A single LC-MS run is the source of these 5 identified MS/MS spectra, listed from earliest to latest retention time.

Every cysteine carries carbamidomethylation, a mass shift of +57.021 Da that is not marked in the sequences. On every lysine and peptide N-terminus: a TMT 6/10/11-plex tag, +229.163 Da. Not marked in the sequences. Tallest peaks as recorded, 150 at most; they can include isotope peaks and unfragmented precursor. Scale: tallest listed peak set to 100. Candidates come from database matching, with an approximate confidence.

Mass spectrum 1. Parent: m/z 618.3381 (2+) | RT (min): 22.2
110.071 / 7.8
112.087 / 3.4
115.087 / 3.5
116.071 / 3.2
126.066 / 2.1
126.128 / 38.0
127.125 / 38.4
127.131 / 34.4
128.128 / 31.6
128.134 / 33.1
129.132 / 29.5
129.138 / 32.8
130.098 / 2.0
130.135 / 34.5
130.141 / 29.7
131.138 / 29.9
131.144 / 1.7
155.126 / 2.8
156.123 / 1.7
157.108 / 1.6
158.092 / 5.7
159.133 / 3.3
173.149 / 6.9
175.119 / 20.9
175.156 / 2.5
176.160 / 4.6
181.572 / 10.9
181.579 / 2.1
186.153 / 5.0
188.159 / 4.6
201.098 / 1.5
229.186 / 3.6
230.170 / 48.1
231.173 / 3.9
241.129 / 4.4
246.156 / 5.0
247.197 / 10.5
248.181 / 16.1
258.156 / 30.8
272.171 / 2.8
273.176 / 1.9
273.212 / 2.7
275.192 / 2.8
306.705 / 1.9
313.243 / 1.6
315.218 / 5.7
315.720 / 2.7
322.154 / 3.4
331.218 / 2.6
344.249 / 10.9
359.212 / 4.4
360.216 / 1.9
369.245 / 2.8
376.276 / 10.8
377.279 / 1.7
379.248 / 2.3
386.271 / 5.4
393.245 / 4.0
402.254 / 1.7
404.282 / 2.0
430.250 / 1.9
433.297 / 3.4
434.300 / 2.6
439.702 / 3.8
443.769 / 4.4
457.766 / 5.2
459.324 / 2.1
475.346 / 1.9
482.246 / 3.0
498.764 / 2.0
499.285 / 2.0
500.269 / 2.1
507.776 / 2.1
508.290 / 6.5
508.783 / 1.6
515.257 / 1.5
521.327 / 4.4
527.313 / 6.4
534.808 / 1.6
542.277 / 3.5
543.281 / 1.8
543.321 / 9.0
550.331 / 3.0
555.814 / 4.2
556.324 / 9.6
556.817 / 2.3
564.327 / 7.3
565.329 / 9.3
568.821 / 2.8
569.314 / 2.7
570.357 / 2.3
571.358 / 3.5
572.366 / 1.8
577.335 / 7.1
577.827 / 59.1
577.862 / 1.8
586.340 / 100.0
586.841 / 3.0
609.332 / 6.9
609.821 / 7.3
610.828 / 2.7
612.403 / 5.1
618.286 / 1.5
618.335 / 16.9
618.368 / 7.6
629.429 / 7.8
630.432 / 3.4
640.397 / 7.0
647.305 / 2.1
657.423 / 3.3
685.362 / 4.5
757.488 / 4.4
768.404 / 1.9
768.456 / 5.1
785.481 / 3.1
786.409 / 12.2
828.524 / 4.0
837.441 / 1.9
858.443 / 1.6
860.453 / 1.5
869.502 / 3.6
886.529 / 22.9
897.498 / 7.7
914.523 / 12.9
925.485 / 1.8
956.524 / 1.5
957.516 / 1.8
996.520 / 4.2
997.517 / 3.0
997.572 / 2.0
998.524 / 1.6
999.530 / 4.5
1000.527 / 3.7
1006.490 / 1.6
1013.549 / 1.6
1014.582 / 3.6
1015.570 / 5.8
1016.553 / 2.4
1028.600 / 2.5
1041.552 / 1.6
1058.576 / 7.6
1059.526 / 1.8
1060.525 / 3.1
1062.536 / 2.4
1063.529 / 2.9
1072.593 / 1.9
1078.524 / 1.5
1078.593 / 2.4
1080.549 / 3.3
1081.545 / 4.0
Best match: RTGIQEM(ox)R
Reliability: highly likely
Explained intensity: 61%
Backbone bonds with an ion: 5 of 7
Source protein: Splicing factor 3B subunit 2 (Sf3b2, Q3UJB0)
Species: Mus musculus
Marked peaks: y1 +R (175.119), y2 +M(ox) (322.154), b1 +R (386.271), b4 +TGI (657.423), b5 +Q (785.481), b5++ (393.245), b6 +E (914.523), b6++ (457.766), y1-H2O (157.108), y1-NH3 (158.092), y2-CH4SO (258.156), y4-CH4SO (515.257), y6-CH4SO (685.362), y7-CH4SO (786.409), b3-NH3 (527.313), b4-NH3 (640.397), b5-NH3 (768.456), b6-NH3 (897.498), a2 (459.324), a4 (629.429), a5 (757.488), a6 (886.529), precursor-CH4SO++ (586.340), precursor-H2O++ (609.332), precursor-NH3++ (609.821), precursor++ (618.335), immonium R-NH3 (112.087), tag ion (230.170), reporter (126.128), reporter (127.125), reporter (127.131), reporter (128.128), reporter (128.134), reporter (129.132), reporter (129.138), reporter (130.135), reporter (130.141), reporter (131.138), reporter (131.144), tag ion isotope (231.173), precursor-CH4SO++ isotope (586.841), a4 isotope (630.432)

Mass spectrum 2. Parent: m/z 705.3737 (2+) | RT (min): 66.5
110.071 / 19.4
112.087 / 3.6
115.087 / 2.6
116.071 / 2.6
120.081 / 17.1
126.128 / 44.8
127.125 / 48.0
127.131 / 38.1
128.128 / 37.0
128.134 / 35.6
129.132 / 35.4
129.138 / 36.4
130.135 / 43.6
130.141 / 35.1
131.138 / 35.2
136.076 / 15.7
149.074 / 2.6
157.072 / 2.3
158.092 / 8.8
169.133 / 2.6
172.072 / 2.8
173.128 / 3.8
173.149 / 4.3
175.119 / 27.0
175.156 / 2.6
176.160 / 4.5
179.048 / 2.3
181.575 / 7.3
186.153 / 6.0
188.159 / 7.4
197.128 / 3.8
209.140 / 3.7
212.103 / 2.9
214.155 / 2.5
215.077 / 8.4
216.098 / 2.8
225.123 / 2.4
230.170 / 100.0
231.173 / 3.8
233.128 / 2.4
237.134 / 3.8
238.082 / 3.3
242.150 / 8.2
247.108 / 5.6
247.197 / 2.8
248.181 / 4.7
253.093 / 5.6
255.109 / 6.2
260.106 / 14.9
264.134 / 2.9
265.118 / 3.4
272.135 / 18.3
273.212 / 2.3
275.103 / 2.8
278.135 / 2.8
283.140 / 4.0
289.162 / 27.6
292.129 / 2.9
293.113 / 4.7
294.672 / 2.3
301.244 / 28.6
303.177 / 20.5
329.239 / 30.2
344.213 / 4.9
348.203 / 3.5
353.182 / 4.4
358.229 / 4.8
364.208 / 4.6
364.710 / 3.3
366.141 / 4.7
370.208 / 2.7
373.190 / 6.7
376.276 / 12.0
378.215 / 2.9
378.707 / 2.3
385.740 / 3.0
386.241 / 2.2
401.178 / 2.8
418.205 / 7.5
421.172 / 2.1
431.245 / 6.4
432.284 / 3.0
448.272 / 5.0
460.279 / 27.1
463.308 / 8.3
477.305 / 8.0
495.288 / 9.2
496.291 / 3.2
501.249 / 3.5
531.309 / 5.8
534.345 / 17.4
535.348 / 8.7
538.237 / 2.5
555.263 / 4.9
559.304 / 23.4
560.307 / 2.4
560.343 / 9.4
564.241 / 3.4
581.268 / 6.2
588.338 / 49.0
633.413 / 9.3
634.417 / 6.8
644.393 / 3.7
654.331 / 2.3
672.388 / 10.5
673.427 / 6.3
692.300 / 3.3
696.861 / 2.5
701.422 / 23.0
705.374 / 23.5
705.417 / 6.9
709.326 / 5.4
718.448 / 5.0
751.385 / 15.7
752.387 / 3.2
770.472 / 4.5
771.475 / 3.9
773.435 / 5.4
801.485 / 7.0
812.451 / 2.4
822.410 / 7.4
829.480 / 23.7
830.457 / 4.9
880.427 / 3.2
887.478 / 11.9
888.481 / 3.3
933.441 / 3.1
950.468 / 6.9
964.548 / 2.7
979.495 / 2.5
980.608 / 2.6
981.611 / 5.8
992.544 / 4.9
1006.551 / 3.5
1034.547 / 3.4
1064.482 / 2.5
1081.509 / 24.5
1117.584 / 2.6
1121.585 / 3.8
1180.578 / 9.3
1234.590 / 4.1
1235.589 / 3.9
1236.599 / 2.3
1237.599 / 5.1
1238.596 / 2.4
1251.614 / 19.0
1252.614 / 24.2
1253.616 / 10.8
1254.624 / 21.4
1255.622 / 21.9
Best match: VMQLQYENR
Reliability: almost certain
Explained intensity: 60%
Backbone bonds with an ion: 8 of 8
Source protein: Microtubule cross-linking factor 3 (Mtcl3, Q6NZL0)
Species: Mus musculus
Marked peaks: y1 +R (175.119), y2 +N (289.162), y3 +E (418.205), y4 +Y (581.268), y5 +Q (709.326), y6 +L (822.410), y7 +Q (950.468), y8 +M (1081.509), b1 +V (329.239), b2 +M (460.279), b3 +Q (588.338), b4 +L (701.422), b5 +Q (829.480), b6 +Y (992.544), b7 +E (1121.585), y1-NH3 (158.092), y2-NH3 (272.135), y3-NH3 (401.178), y4-NH3 (564.241), y5-NH3 (692.300), y7-NH3 (933.441), y8-NH3 (1064.482), b5-NH3 (812.451), a1 (301.244), a2 (432.284), a3 (560.343), a4 (673.427), a5 (801.485), a6 (964.548), precursor-NH3++ (696.861), precursor++ (705.374), internal QLQ (370.208), internal MQL (373.190), internal QYE (421.172), internal MQLQ (501.249), immonium R-NH3 (112.087), immonium Y (136.076), tag ion (230.170), reporter (126.128), reporter (127.125), reporter (127.131), reporter (128.128), reporter (128.134), reporter (129.132), reporter (129.138), reporter (130.135), reporter (130.141), reporter (131.138), tag ion isotope (231.173)

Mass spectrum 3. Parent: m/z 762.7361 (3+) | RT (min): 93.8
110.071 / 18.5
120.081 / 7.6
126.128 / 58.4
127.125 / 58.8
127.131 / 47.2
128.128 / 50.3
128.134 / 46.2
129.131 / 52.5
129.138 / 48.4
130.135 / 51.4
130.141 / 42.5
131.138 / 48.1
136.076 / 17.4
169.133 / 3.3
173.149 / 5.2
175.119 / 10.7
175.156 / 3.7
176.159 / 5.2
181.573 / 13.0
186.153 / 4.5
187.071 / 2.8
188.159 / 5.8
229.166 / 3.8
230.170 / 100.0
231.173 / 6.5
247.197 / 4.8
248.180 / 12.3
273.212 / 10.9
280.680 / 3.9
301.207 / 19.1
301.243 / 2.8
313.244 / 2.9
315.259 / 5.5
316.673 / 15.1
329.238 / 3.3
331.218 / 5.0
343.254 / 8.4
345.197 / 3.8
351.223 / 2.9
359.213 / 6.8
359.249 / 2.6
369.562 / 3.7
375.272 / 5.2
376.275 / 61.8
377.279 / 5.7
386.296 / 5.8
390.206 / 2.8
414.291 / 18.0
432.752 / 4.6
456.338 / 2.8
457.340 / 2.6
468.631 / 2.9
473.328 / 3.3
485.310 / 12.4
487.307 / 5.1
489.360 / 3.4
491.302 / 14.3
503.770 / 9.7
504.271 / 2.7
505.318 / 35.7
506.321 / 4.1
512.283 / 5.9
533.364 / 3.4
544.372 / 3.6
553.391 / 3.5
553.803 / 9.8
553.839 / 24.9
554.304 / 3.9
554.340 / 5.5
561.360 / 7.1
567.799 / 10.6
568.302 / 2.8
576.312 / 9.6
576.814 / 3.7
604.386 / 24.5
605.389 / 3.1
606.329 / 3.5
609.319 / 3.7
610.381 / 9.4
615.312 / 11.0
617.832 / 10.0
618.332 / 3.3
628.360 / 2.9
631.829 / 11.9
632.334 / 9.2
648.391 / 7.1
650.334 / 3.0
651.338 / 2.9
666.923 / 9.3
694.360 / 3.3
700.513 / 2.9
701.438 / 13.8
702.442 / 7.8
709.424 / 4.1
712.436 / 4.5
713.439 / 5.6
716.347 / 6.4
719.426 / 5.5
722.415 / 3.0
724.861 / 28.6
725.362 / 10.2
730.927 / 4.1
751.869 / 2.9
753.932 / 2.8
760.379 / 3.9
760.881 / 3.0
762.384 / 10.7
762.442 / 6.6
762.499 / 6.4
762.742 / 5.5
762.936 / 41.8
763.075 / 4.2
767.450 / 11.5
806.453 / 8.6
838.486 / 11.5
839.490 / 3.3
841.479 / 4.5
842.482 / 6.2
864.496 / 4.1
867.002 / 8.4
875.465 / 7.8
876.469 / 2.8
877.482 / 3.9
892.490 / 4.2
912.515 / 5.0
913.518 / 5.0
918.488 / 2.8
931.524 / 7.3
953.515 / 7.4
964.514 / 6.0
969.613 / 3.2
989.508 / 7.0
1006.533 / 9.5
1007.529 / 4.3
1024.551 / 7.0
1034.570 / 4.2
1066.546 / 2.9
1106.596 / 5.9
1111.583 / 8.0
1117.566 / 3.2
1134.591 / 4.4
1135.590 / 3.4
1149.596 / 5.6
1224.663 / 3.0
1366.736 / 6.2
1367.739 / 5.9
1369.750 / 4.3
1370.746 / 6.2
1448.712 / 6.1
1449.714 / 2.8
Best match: MRDFINQQADAYVEK
Reliability: almost certain
Explained intensity: 62%
Backbone bonds with an ion: 12 of 14
Source protein: Secretogranin-3 (Scg3, P47867)
Species: Mus musculus
Marked peaks: y1 +K (376.275), y2 +E (505.318), y3 +V (604.386), y4 +Y (767.450), y5 +A (838.486), y6 +D (953.515), y7 +A (1024.551), b3++ +MRD (316.673), b4++ +F (390.206), b5 +I (892.490), b6 +N (1006.533), b6++ (503.770), b7 +Q (1134.591), b7++ (567.799), b8++ +Q (631.829), b10 +AD (1448.712), b10++ (724.861), b11++ +A (760.379), y1-NH3 (359.249), y2-H2O (487.307), b3-NH3 (615.312), b5-NH3 (875.465), b6-NH3 (989.508), b7-NH3 (1117.566), b10-NH3++ (716.347), b11-NH3++ (751.869), a5 (864.496), a7 (1106.596), immonium F (120.081), immonium Y (136.076), tag ion (230.170), reporter (126.128), reporter (127.125), reporter (127.131), reporter (128.128), reporter (128.134), reporter (129.131), reporter (129.138), reporter (130.135), reporter (130.141), reporter (131.138), tag ion isotope (231.173), y1 isotope (377.279), b6++ isotope (504.271), y2 isotope (506.321), b7++ isotope (568.302), y3 isotope (605.389), b8++ isotope (632.334), b10++ isotope (725.362), b11++ isotope (760.881), y5 isotope (839.490), b5-NH3 isotope (876.469), b6 isotope (1007.529), b7 isotope (1135.590), b10 isotope (1449.714)
Looks chimeric with: ALALDEAVSQSAQFHDK (3+, m/z 763.41): b2 (414.291), y2 (491.302), y3 (628.360), b5 (713.439), b6 (842.482), b7 (913.518)

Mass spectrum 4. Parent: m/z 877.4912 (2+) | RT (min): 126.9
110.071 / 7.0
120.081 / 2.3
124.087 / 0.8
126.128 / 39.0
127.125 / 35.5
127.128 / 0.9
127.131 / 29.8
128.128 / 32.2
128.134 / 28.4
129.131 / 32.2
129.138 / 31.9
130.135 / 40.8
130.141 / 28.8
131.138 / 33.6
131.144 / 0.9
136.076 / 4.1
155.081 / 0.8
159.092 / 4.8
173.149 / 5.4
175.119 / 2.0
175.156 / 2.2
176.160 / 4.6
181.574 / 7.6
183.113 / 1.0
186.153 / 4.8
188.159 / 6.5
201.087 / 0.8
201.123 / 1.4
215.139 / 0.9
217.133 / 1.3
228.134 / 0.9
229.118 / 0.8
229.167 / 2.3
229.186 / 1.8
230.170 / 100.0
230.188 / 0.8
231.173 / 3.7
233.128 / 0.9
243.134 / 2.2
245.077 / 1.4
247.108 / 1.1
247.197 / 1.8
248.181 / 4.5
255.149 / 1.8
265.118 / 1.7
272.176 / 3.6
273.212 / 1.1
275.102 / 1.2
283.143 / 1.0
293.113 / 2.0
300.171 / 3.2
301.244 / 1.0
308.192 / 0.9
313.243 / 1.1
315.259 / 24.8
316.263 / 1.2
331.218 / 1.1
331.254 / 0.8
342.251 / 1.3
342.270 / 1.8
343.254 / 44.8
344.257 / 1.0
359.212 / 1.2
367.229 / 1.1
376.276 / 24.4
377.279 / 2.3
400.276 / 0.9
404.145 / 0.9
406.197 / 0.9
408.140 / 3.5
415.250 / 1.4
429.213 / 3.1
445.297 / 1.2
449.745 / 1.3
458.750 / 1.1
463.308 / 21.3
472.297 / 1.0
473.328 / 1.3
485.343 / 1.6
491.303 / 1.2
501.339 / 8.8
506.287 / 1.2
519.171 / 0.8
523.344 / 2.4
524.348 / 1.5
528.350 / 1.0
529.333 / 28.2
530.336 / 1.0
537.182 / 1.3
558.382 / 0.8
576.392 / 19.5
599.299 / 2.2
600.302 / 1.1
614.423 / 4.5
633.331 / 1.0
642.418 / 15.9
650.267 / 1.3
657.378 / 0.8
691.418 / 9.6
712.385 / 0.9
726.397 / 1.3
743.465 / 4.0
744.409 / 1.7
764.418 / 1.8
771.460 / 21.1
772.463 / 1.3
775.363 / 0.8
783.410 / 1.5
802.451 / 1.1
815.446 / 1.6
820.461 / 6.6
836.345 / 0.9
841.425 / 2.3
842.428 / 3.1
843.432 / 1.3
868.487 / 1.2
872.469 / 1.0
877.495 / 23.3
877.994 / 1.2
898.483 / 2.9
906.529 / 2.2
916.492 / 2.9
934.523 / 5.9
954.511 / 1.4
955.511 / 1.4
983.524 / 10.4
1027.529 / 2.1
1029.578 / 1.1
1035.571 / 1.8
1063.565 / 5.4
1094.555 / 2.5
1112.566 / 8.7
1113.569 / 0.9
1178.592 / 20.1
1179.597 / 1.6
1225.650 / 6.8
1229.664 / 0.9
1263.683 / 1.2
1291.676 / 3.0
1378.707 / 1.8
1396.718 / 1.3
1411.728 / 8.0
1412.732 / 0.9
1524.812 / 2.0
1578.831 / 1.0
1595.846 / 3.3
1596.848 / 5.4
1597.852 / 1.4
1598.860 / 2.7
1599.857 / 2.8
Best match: LWLEYEDISK
Reliability: almost certain
Explained intensity: 85%
Backbone bonds with an ion: 9 of 9
Source protein: Astrotactin-1 (Astn1, Q61137)
Species: Mus musculus
Marked peaks: y1 +K (376.276), y2 +S (463.308), y3 +I (576.392), y4 +D (691.418), y5 +E (820.461), y6 +Y (983.524), y7 +E (1112.566), y8 +L (1225.650), y9 +W (1411.728), b1 +L (343.254), b2 +W (529.333), b3 +L (642.418), b4 +E (771.460), b5 +Y (934.523), b6 +E (1063.565), b7 +D (1178.592), b8 +I (1291.676), b9 +S (1378.707), y2-H2O (445.297), y3-H2O (558.382), y5-H2O (802.451), y7-H2O (1094.555), a1 (315.259), a2 (501.339), a3 (614.423), a4 (743.465), a5 (906.529), a6 (1035.571), a8 (1263.683), precursor-H2O++ (868.487), precursor++ (877.495), internal IS-H2O (183.113), internal IS (201.123), internal LE-CO (215.139), internal DI (229.118), internal LE (243.134), internal ED (245.077), internal EY-CO (265.118), internal WL-CO (272.176), internal EY-H2O (275.102), internal EY (293.113), internal WL (300.171), internal LEY (406.197), internal YED (408.140), internal WLE (429.213), internal EYED (537.182), immonium Y (136.076), immonium W (159.092), tag ion (230.170), reporter (126.128), reporter (127.125), reporter (127.128), reporter (127.131), reporter (128.128), reporter (128.134), reporter (129.131), reporter (129.138), reporter (130.135), reporter (130.141), reporter (131.138), reporter (131.144), tag ion isotope (231.173), a1 isotope (316.263), b1 isotope (344.257), y1 isotope (377.279), b2 isotope (530.336), b4 isotope (772.463), precursor++ isotope (877.994), y7 isotope (1113.569), b7 isotope (1179.597), y9 isotope (1412.732)

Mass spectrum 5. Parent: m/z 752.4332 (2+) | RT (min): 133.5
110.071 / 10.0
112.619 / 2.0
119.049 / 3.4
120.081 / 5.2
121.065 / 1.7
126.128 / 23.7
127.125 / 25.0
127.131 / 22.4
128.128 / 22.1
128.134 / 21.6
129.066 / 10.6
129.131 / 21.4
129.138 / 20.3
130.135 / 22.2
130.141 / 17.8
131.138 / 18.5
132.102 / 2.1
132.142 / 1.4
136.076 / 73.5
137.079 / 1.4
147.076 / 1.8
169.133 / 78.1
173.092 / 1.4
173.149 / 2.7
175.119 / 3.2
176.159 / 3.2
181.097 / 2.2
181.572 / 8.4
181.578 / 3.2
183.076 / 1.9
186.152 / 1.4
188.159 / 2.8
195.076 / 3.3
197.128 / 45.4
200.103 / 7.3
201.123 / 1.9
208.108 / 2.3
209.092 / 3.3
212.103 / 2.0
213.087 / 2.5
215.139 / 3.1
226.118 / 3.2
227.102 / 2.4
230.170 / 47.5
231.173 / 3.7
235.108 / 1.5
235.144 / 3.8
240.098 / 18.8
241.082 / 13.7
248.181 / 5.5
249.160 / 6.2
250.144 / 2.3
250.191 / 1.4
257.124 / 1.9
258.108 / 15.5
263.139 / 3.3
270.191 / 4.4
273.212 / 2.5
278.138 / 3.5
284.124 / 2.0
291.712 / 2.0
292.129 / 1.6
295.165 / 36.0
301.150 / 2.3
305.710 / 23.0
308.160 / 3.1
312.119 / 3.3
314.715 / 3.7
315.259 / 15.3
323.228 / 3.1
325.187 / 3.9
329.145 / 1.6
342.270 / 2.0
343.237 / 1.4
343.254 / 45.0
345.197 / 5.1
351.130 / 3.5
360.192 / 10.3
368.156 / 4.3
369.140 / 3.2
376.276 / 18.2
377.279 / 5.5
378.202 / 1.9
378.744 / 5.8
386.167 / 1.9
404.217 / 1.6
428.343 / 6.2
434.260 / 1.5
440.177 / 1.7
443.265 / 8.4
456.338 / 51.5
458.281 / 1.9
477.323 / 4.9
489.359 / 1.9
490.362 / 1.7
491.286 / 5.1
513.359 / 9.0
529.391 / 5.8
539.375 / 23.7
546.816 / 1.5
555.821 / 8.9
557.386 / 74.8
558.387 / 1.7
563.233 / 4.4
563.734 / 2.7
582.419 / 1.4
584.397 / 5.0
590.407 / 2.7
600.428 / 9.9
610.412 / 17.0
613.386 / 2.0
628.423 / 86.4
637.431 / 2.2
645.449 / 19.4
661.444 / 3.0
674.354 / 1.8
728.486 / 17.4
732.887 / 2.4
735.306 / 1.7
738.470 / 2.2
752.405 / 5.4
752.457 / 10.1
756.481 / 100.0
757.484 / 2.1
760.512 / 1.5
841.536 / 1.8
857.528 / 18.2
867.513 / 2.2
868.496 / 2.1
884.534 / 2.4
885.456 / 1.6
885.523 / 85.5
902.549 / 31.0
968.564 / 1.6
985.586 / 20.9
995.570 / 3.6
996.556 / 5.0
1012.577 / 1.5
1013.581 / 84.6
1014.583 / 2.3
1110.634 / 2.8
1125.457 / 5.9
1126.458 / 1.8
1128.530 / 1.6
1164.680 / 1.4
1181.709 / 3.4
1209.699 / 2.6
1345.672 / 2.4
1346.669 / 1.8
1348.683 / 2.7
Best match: LLTAQEQPVYI
Reliability: almost certain
Explained intensity: 77%
Backbone bonds with an ion: 10 of 10
Source protein: Amyloid-beta A4 precursor protein-binding family A member 1 (Apba1, B2RUJ5)
Species: Mus musculus
Marked peaks: y1 +I (132.102), y2 +Y (295.165), y4 +PV (491.286), b1 +L (343.254), b2 +L (456.338), b3 +T (557.386), b4 +A (628.423), b5 +Q (756.481), b6 +E (885.523), b7 +Q (1013.581), b8 +P (1110.634), b9 +V (1209.699), b3-H2O (539.375), b4-H2O (610.412), b5-H2O (738.470), b6-H2O (867.513), b6-NH3 (868.496), b7-H2O (995.570), b7-NH3 (996.556), a1 (315.259), a2 (428.343), a3 (529.391), a4 (600.428), a5 (728.486), a6 (857.528), a7 (985.586), a9 (1181.709), internal PV-CO (169.133), internal TA (173.092), internal PV (197.128), internal AQ (200.103), internal LT (215.139), internal QP (226.118), internal VY-CO (235.144), internal QE-H2O (240.098), internal QE (258.108), internal VY (263.139), internal TAQ (301.150), internal QPV (325.187), internal AQE (329.145), internal PVY (360.192), internal QEQ-H2O (368.156), internal QEQ (386.167), immonium Y (136.076), tag ion (230.170), reporter (126.128), reporter (127.125), reporter (127.131), reporter (128.128), reporter (128.134), reporter (129.131), reporter (129.138), reporter (130.135), reporter (130.141), reporter (131.138), reporter isotope (132.142), immonium Y isotope (137.079), tag ion isotope (231.173), b3 isotope (558.387), b5 isotope (757.484), b7 isotope (1014.583)

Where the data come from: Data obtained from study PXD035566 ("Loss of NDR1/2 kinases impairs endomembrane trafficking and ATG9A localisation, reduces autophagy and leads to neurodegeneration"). The material is from Mus musculus. Recorded for this sample: strain: C57BL/6J background; material: hippocampus; time: postnatal day 20; extract: total proteome (phospho-enrichment flow-through), high-pH reversed-phase fraction; tmt mix: 5 control and 5 Ndr1/2 double knockout hippocampi; fraction: high-pH fraction 4. Protein cleavage by trypsin. Acquired on Orbitrap Eclipse with HCD.